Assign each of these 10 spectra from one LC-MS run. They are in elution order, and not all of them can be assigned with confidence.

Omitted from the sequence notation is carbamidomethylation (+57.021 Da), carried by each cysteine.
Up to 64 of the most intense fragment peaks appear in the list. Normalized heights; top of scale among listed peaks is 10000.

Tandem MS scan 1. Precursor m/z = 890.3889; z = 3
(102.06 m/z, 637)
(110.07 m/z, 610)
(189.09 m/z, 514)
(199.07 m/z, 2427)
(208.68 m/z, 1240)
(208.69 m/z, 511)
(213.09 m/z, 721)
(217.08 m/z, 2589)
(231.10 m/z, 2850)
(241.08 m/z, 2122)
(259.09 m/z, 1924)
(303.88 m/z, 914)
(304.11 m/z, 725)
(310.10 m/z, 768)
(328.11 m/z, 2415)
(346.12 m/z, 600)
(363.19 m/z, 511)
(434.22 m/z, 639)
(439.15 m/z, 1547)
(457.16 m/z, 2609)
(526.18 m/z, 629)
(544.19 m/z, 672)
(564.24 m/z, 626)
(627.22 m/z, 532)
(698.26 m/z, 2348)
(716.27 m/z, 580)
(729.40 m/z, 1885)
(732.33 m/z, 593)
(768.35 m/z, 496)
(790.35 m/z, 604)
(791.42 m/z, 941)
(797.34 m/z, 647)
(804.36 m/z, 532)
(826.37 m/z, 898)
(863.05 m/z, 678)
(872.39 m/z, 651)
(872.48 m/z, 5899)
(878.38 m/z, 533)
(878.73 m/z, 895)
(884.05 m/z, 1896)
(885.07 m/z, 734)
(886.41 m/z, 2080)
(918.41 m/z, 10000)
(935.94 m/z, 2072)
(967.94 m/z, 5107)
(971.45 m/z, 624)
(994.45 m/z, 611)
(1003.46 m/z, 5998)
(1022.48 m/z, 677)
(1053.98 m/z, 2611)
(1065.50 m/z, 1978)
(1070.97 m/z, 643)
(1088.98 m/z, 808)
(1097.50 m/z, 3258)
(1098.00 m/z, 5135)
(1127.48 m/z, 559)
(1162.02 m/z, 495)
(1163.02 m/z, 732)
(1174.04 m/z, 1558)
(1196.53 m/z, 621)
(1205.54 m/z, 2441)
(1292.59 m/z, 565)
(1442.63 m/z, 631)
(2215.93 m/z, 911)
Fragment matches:
363.19	y3 +SEK
434.22	y4 +A
797.34	y7 +M[+15.9949]SE
1127.48	y10 +SKD
564.24	y10++
1442.63	y13 +SDI
790.35	y14++ +H
918.41	y17++ +GQA
967.94	y18++ +V
1003.46	y19++ +A
1053.98	y20++ +T
1097.50	y21++ +S
1162.02	y22++ +E
1205.54	y23++ +S
259.09	b2 +EE
346.12	b3 +S
886.41	y17-CH4SO++
935.94	y18-CH4SO++
971.45	y19-CH4SO++
994.45	y19-H2O++
1065.50	y21-CH4SO++
1088.98	y21-NH3++
1196.53	y23-H2O++
241.08	b2-H2O
328.11	b3-H2O
457.16	b4-H2O
544.19	b5-H2O
716.27	b7-H2O
102.06	a1
231.10	a2
884.05	precursor-H2O+++
189.09	internal ST
199.07	internal ES-H2O
217.08	internal ES
304.11	internal SES
110.07	Imm-H
1098.00	y21++ iso1
First choice: EESESTAVGQAHSDISKDM[+15.9949]SEASEK via the M+1 peak
ID confidence: 0.99
Calculated monoisotopic mass: 2667.1454 Da
Bond coverage: 13 of 24
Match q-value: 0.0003
Protein match: A-kinase anchor protein 12 (AKAP12, Q02952)

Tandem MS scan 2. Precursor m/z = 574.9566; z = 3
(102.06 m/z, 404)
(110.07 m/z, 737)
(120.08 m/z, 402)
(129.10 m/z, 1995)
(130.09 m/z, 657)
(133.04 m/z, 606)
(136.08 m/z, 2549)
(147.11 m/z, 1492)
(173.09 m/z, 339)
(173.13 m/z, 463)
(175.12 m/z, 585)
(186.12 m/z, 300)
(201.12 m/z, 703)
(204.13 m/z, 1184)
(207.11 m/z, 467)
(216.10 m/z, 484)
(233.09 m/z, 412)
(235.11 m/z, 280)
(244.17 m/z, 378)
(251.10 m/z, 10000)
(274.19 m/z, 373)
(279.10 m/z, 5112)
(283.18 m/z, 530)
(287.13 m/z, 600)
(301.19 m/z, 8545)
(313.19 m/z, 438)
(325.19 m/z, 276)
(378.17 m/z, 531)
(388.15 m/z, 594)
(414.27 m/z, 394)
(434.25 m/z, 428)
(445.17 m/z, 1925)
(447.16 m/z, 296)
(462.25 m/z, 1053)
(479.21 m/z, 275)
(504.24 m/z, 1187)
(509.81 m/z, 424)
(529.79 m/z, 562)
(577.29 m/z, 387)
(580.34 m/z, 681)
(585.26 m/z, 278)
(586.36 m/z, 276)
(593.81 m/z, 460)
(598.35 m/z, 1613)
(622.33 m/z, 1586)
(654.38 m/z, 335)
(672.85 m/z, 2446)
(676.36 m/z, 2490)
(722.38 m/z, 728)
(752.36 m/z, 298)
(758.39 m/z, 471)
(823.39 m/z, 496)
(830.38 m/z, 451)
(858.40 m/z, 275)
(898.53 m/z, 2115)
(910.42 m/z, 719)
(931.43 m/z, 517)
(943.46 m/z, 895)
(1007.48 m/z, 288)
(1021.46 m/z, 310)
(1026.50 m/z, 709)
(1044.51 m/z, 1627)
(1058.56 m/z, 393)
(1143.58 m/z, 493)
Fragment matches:
147.11	y1 +K
204.13	y2 +G
301.19	y3 +P
414.27	y4 +I
586.36	y6 +AT
898.53	y9 +PSK
1058.56	y10 +C
529.79	y10++
593.81	y12++ +GA
622.33	y13++ +G
672.85	y14++ +T
722.38	y15++ +V
279.10	b2 +DY
378.17	b3 +V
479.21	b4 +T
129.10	y1-H2O
130.09	y1-NH3
186.12	y2-H2O
283.18	y3-H2O
251.10	a2
173.09	internal AT
173.13	internal VT-CO
201.12	internal VT
216.10	internal TGG
287.13	internal TGGA
313.19	internal PSK
598.35	internal PSKATI
133.04	Imm-C(cam)
136.08	Imm-Y
First choice: DYVTGGACPSKATIPGK via the M+1 peak
ID confidence: 0.99
Calculated monoisotopic mass: 1720.8454 Da
Bond coverage: 11 of 16
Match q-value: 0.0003
Protein match: Retinol dehydrogenase 13 (RDH13, Q8NBN7)

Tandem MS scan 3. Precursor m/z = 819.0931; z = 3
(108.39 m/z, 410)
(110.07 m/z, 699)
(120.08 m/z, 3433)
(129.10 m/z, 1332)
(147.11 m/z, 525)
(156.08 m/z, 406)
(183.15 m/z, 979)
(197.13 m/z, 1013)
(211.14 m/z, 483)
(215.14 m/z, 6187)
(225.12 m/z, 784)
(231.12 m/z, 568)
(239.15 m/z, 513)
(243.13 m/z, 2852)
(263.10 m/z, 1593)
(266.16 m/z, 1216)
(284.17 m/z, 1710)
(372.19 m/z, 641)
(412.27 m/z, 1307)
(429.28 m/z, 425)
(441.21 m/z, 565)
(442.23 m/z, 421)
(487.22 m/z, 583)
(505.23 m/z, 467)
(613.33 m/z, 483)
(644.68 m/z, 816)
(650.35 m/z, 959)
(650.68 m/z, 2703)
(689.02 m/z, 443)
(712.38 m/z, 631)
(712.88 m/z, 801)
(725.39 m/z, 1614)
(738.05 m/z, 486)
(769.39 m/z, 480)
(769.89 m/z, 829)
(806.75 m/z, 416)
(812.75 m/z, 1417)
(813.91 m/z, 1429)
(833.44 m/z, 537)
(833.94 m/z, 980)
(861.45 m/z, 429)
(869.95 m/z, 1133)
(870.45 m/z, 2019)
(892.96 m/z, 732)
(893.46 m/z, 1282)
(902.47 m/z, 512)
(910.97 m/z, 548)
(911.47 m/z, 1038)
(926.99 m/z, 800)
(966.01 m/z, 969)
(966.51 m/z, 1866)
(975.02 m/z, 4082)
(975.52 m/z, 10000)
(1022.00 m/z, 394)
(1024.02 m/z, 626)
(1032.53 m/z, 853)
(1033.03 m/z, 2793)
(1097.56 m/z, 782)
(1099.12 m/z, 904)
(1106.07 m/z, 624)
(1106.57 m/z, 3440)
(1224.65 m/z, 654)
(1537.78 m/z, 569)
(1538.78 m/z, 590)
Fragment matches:
147.11	y1 +K
284.17	y2 +H
412.27	y3 +K
725.39	y6 +PTD
712.38	y12++
1538.78	y13 +D
769.89	y13++
869.95	y15++ +IS
975.02	y17++ +PI
1032.53	y18++ +D
1106.07	y19++ +F
243.13	b2 +EL
505.23	b4 +FD
129.10	y1-H2O
266.16	y2-H2O
861.45	y15-NH3++
966.01	y17-H2O++
966.51	y17-NH3++
1024.02	y18-NH3++
1097.56	y19-NH3++
225.12	b2-H2O
372.19	b3-H2O
487.22	b4-H2O
215.14	a2
812.75	precursor-NH3+++
183.15	internal PI-CO
211.14	internal PI
263.10	internal FD
442.23	internal KPTD
110.07	Imm-H
120.08	Imm-F
712.88	y12++ iso1
870.45	y15++ iso1
975.52	y17++ iso1
1033.03	y18++ iso1
1106.57	y19++ iso1
First choice: ELFDPIISDRHGGYKPTDKHK via the M+2 peak
ID confidence: 0.99
Calculated monoisotopic mass: 2452.2499 Da
Bond coverage: 10 of 20
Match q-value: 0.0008
Protein match: Creatine kinase M-type (CKM, P06732)

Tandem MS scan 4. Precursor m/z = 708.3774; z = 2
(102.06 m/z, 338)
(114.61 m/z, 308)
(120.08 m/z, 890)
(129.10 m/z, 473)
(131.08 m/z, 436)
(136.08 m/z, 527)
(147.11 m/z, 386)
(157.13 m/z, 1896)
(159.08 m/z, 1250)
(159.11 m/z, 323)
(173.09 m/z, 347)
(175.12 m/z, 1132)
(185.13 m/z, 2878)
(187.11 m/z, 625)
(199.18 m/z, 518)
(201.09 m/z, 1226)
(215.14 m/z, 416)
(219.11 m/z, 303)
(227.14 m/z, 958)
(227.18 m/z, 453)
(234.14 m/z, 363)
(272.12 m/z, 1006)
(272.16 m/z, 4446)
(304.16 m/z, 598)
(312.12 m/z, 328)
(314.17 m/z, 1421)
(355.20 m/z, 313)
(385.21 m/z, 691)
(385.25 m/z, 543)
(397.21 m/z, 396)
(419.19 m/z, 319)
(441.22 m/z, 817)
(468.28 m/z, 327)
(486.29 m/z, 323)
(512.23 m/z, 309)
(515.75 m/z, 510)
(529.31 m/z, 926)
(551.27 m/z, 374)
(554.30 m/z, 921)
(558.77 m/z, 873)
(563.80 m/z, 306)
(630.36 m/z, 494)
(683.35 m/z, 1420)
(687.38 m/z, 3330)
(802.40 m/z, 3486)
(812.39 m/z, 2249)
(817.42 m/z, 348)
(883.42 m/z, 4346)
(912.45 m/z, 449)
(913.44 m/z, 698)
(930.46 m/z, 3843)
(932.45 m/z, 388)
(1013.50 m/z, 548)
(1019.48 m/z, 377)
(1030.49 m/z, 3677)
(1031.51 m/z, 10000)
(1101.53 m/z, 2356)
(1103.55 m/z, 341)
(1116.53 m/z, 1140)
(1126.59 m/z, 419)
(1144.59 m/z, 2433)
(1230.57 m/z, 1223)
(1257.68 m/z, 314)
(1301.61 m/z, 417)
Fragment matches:
175.12	y1 +R
529.31	y5
630.36	y6 +T
687.38	y7 +G
802.40	y8 +N[+0.9840]
930.46	y9 +Q
1257.68	y12 +LLT
159.08	b2 +SA
272.16	b3 +L
385.25	b4 +L
486.29	b5 +T
1031.51	b11
912.45	y9-H2O
913.44	y9-NH3
563.80	y11-H2O++
468.28	b5-H2O
1013.50	b11-H2O
131.08	a2
157.13	internal AL-CO
185.13	internal AL
199.18	internal LL-CO
215.14	internal LT
227.18	internal LL
355.20	internal GSLP
First choice: SALLTQN[+0.9840]GTGSLPR
ID confidence: 0.99
Calculated monoisotopic mass: 1414.7416 Da
Bond coverage: 10 of 13
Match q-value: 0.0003
Protein match: Pleckstrin homology-like domain family B member 1 (PHLDB1, Q86UU1)

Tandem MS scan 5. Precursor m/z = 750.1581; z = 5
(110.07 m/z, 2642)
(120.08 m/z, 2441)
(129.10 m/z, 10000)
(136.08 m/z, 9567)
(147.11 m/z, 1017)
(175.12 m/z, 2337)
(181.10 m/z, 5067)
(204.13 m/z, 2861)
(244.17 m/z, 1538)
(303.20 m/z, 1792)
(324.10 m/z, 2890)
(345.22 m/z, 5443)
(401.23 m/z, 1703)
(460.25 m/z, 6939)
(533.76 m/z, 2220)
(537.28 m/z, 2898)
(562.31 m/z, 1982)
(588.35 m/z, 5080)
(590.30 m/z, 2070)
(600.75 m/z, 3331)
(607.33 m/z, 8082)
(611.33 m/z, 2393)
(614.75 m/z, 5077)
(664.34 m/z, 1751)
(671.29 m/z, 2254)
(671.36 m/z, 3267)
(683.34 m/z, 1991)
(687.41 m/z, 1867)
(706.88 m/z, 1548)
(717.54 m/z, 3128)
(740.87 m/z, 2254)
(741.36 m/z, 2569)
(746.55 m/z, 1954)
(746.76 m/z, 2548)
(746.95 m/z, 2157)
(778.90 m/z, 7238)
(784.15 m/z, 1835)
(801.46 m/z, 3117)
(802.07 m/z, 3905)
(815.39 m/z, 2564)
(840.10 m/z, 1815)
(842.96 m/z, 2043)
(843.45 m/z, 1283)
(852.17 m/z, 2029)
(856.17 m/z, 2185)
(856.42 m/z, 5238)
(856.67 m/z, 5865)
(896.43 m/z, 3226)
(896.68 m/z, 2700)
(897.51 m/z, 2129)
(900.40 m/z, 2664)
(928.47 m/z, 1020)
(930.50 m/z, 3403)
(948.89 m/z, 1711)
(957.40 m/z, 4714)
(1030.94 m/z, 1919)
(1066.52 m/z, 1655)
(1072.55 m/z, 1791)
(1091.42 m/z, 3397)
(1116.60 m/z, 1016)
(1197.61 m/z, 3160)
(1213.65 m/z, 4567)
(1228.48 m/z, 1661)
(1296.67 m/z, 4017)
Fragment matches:
175.12	y1 +R
345.22	y3 +GI
460.25	y4 +N[+0.9840]
588.35	y5 +K
687.41	y6 +V
801.46	y7 +N
401.23	y7++
930.50	y8 +E
1116.60	y10 +SV
1213.65	y11 +P
607.33	y11++
671.36	y13++ +GA
706.88	y14++ +A
778.90	y16++ +GS
842.96	y17++ +K
562.31	y17+++
611.33	y18+++ +F
802.07	y23+++
324.10	b2 +YC
1091.42	b8
1228.48	b9 +H
614.75	b9++
671.29	b10++ +I
957.40	b15++
1030.94	b16++ +F
948.89	b15-NH3++
110.07	Imm-H
120.08	Imm-F
136.08	Imm-Y
First choice: YCCEHLLDHITNNQDFKGSAGAPSVENVKN[+0.9840]GIR via the M+2 peak
ID confidence: 0.85
Calculated monoisotopic mass: 3743.7420 Da
Bond coverage: 18 of 32
Protein match: Protein phosphatase 1A (PPM1A, P35813)

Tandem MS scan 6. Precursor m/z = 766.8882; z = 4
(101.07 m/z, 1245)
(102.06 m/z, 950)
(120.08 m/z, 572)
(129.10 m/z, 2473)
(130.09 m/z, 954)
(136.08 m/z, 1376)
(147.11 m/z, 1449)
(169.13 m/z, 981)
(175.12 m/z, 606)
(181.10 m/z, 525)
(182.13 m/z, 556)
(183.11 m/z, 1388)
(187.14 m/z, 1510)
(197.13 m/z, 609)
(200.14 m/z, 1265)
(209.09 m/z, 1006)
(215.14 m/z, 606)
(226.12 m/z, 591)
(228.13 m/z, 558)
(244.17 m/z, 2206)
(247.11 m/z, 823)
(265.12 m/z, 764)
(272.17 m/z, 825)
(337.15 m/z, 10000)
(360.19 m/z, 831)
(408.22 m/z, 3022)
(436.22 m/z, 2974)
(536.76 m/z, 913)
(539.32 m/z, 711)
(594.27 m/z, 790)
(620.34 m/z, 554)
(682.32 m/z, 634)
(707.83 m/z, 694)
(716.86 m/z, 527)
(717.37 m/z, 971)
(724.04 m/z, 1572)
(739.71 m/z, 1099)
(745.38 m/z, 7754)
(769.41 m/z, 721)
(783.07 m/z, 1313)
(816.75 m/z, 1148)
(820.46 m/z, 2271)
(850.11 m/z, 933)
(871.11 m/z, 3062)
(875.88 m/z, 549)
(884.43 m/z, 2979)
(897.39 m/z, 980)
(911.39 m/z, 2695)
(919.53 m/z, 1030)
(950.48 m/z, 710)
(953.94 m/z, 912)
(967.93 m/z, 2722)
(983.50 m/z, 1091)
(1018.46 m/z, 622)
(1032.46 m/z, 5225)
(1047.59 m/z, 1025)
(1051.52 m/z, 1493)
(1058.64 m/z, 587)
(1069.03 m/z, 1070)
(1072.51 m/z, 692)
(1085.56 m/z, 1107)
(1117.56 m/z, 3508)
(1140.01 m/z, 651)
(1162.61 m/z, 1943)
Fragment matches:
147.11	y1 +K
620.34	y5
820.46	y7 +SL
919.53	y8 +V
1047.59	y9 +Q
1162.61	y10 +N[+0.9840]
1069.03	y18++
1117.56	y19++ +P
745.38	y19+++
783.07	y20+++ +L
816.75	y21+++ +T
871.11	y22+++ +Y
129.10	y1-H2O
130.09	y1-NH3
1085.56	y19-CH4SO++
209.09	b2-H2O
337.15	b3-H2O
436.22	b4-H2O
102.06	a1
187.14	internal TL-CO
197.13	internal TL-H2O
200.14	internal QV-CO
215.14	internal TL
226.12	internal PQ
228.13	internal QV
247.11	internal YT-H2O
265.12	internal YT
101.07	Imm-Q
136.08	Imm-Y
First choice: EPQVYTLPPSREEM[+15.9949]TKN[+0.9840]QVSLTCLVK
ID confidence: 0.75
Other candidates: EPQVYTLPPSREEM[+15.9949]TKNQ[+0.9840]VSLTCLVK 0.05
Localization is not certain.

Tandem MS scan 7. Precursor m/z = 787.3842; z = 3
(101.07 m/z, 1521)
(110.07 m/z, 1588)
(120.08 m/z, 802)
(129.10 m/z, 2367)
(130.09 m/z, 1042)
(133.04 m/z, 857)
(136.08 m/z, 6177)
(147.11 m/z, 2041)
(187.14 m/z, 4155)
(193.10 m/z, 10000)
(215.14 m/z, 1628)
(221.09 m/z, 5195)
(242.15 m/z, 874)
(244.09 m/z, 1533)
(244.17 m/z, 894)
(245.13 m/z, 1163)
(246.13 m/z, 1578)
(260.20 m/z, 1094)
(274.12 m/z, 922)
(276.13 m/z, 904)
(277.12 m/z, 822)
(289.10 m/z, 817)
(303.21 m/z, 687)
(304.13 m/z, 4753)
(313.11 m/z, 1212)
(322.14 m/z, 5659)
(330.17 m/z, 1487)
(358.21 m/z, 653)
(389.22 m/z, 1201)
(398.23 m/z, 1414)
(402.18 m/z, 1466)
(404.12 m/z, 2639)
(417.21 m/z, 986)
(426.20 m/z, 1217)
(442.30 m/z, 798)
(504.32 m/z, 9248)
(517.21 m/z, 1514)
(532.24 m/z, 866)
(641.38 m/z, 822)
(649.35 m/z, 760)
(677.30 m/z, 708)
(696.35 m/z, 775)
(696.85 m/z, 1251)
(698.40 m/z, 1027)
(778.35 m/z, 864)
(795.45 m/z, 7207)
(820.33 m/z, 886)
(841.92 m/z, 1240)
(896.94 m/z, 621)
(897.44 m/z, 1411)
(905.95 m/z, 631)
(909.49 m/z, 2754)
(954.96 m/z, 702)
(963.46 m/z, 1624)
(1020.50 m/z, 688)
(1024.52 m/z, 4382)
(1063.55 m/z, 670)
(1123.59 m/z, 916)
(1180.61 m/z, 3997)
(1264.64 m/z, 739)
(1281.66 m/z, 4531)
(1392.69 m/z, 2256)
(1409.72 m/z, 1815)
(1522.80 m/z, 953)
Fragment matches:
147.11	y1 +K
260.20	y2 +I
504.32	y4 +PF
641.38	y5 +H
698.40	y6 +G
795.45	y7 +P
398.23	y7++
909.49	y8 +N
1024.52	y9 +D
1123.59	y10 +V
1180.61	y11 +G
1281.66	y12 +T
1409.72	y13 +Q
1522.80	y14 +I
841.92	y15++ +C
905.95	y16++ +Q
963.46	y17++ +D
221.09	b2 +GY
322.14	b3 +T
129.10	y1-H2O
130.09	y1-NH3
1264.64	y12-NH3
1392.69	y13-NH3
696.35	y13-H2O++
696.85	y13-NH3++
896.94	y16-H2O++
897.44	y16-NH3++
954.96	y17-NH3++
304.13	b3-H2O
417.21	b4-H2O
532.24	b5-H2O
820.33	b7-H2O
193.10	a2
187.14	internal TL-CO
215.14	internal TL
242.15	internal IQ
244.09	internal DQ
245.13	internal PF
246.13	internal CI-CO
274.12	internal CI
289.10	internal QC
330.17	internal TLD
358.21	internal PFI
402.18	internal QCI
404.12	internal DQC
426.20	internal VDNP
517.21	internal LDQC
101.07	Imm-Q
110.07	Imm-H
120.08	Imm-F
133.04	Imm-C(cam)
136.08	Imm-Y
First choice: GYTLDQCIQTGVDNPGHPFIK
ID confidence: 0.99
Calculated monoisotopic mass: 2359.1267 Da
Bond coverage: 18 of 20
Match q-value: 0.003
Protein match: Creatine kinase S-type, mitochondrial (CKMT2, P17540)

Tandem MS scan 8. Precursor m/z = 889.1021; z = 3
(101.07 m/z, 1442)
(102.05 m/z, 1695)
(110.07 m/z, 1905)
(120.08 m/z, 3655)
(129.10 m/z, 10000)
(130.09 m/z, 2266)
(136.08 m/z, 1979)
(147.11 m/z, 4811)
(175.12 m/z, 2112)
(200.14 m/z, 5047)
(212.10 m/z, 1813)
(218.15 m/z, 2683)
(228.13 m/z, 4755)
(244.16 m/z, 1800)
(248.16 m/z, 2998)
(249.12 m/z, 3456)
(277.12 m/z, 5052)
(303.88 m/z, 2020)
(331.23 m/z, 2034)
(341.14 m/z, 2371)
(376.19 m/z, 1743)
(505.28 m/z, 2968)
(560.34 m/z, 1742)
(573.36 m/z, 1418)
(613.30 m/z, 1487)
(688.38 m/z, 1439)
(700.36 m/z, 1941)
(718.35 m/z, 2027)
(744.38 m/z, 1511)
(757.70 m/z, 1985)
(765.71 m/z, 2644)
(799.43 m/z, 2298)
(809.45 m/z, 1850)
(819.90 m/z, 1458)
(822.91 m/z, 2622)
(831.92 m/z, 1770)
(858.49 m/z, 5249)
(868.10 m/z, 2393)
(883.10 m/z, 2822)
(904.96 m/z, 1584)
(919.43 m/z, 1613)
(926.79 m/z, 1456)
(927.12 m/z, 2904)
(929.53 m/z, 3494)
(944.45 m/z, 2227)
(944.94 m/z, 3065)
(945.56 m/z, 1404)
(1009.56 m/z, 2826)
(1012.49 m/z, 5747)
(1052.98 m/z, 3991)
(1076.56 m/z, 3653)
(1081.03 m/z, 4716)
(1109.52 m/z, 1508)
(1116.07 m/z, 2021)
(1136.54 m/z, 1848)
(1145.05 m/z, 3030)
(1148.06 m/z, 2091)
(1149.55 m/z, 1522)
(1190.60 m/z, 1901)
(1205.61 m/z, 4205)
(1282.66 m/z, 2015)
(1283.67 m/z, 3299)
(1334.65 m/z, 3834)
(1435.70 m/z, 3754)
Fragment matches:
147.11	y1 +K
248.16	y2 +T
560.34	y5 +LAQ
919.43	y8 +EDD
1190.60	y11 +SAL
1012.49	y18++
1081.03	y19++ +H
277.12	b2 +FE
376.19	b3 +V
1052.98	b18++
1109.52	b19++ +L
1145.05	b20++ +A
129.10	y1-H2O
130.09	y1-NH3
1136.54	b20-NH3++
249.12	a2
883.10	precursor-NH3+++
101.07	Imm-Q
102.05	Imm-E
110.07	Imm-H
120.08	Imm-F
136.08	Imm-Y
First choice: FEVQHSEGYRQISALEDDLAQTK via the M+1 peak
ID confidence: 0.99
Calculated monoisotopic mass: 2663.2827 Da
Bond coverage: 11 of 22
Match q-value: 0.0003
Protein match: Nuclear distribution protein nudE homolog 1 (NDE1, Q9NXR1)

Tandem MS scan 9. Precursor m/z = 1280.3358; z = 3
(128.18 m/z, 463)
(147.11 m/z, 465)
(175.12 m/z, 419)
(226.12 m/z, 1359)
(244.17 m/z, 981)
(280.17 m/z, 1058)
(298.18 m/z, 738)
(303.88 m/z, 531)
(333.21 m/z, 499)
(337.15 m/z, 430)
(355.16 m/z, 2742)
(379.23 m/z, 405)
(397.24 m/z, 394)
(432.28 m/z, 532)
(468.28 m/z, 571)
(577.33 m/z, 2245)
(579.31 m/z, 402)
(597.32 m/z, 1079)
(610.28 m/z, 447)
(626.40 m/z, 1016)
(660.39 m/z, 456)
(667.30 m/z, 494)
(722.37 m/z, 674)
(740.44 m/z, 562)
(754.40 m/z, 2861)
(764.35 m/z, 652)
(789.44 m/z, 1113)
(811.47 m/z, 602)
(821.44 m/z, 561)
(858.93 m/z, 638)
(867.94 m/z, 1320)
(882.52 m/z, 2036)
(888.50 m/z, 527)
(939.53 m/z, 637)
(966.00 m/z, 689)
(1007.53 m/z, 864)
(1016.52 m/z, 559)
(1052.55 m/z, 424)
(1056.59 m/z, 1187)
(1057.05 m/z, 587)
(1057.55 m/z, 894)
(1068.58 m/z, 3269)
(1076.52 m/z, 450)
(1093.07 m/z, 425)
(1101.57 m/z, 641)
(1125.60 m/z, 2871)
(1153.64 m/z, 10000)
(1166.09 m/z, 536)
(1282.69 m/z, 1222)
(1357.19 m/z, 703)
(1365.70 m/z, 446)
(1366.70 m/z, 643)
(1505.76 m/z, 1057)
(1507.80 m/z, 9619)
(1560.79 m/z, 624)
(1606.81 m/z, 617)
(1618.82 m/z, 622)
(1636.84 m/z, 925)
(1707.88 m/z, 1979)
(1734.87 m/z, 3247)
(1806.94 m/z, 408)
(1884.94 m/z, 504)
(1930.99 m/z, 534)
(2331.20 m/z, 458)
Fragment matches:
147.11	y1 +K
333.21	y3 +SV
432.28	y4 +V
660.39	y6 +LD
789.44	y7 +E
888.50	y8 +V
1056.59	y10 +PA
1153.64	y11 +P
577.33	y11++
1282.69	y12 +E
1507.80	y14 +PQ
754.40	y14++
1636.84	y15 +E
1707.88	y16 +A
1806.94	y17 +V
1052.55	y20++ +PVT
1357.19	y26++
626.40	b6
740.44	b7 +N
811.47	b8 +A
882.52	b9 +A
939.53	b10 +G
1068.58	b11 +E
1125.60	b12 +G
1505.76	b16
1606.81	b17 +T
1734.87	b18 +Q
867.94	b18++
1930.99	b20 +PV
966.00	b20++
1016.52	b21++ +T
1101.57	b23++ +VA
2331.20	b24 +E
1166.09	b24++
1618.82	y15-H2O
858.93	b18-H2O++
1007.53	b21-H2O++
1057.05	b22-H2O++
1057.55	b22-NH3++
1093.07	b23-NH3++
226.12	internal QP
280.17	internal PVT-H2O
298.18	internal PVT
337.15	internal EPQ-H2O
355.16	internal EPQ
397.24	internal PVTV
468.28	internal PVTVA
597.32	internal PVTVAE
610.28	internal PPGETQ
First choice: LRVSAVNAAGEGPPGETQPVTVAEPQEPPAVELDVSVK via the M+1 peak
ID confidence: 0.99
Calculated monoisotopic mass: 3836.9796 Da
Bond coverage: 24 of 37
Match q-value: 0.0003
Protein match: Titin (TTN, Q8WZ42)

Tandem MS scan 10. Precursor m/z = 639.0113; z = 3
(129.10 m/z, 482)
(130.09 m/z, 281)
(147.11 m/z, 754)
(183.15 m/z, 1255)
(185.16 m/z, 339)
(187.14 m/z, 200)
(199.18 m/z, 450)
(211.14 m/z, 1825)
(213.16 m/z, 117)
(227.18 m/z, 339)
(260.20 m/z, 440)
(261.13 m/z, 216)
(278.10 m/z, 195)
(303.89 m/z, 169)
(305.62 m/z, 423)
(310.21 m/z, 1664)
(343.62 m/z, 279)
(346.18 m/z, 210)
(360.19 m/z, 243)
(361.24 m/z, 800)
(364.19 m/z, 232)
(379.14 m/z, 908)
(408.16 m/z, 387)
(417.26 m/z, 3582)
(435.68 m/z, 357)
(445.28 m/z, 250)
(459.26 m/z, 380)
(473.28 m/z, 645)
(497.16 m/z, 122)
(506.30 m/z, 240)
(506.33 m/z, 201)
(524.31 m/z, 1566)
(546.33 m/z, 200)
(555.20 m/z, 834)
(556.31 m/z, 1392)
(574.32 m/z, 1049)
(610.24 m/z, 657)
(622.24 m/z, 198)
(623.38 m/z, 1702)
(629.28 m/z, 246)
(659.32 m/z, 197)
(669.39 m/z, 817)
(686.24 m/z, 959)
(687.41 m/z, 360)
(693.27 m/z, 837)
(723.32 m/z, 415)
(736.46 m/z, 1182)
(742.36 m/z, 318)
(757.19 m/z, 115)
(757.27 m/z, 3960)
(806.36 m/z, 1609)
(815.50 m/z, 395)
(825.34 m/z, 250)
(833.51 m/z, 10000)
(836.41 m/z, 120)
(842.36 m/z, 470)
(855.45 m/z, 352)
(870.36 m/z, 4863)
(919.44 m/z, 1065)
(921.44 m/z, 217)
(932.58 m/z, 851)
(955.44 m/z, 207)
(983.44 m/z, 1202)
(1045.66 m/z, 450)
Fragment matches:
147.11	y1 +K
260.20	y2 +I
361.24	y3 +T
524.31	y4 +Y
623.38	y5 +V
736.46	y6 +L
833.51	y7 +P
417.26	y7++
932.58	y8 +V
1045.66	y9 +L
408.16	b3 +M[+31.9898]LM
555.20	b4 +M[+15.9949]
686.24	b5 +M
757.27	b6 +A
870.36	b7 +L
983.44	b8 +L
129.10	y1-H2O
130.09	y1-NH3
506.30	y4-H2O
815.50	y7-H2O
622.24	b5-CH4SO
693.27	b6-CH4SO
806.36	b7-CH4SO
919.44	b8-CH4SO
842.36	a7
955.44	a8
183.15	internal PL-CO
185.16	internal LV-CO
199.18	internal LL-CO
211.14	internal PL
213.16	internal LV
227.18	internal LL
310.21	internal LVP
346.18	internal VYT-H2O
364.19	internal VYT
473.28	internal PLVY
574.32	internal PLVYT
687.41	internal PLVYTI
First choice: M[+31.9898]LMM[+15.9949]MALLVPLVYTIK
ID confidence: 0.50
Other candidates: MLM[+31.9898]M[+15.9949]MALLVPLVYTIK 0.35
Localization is not certain.
Protein match: Cytochrome c1, heme protein, mitochondrial (CYC1, P08574)

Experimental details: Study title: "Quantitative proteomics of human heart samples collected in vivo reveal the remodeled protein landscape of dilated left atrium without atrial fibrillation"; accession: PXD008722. Sample from Homo sapiens. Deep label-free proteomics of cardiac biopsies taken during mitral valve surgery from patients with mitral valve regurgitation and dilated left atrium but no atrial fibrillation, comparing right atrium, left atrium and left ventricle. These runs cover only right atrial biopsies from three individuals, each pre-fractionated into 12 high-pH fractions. Sample conditions: material: right atrium biopsy; clinical group: mitral valve regurgitation; fraction: 8. The peptides come from proteins digested with trypsin. The instrument was Q Exactive, and the fragmentation method was HCD.